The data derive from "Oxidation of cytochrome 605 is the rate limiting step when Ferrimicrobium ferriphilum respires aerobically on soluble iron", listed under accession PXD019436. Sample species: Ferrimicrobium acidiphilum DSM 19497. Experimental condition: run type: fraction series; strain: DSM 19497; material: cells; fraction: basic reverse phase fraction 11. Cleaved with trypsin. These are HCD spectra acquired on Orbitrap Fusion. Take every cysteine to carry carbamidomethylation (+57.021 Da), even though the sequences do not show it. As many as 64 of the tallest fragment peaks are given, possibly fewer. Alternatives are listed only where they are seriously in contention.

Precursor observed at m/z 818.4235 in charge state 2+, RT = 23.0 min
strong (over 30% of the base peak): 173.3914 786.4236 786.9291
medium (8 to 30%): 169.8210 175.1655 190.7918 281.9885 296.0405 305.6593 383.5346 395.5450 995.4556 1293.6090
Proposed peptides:
- KTIAQVASDM[Oxidation]GIETR	60%
Neutral mass: 1634.832 Da
Fragment annotation:
995.4556 y9
1293.6090 y12 +AQV
786.4236 prec-CH4SO^2
786.9291 prec-CH4SO^2 13C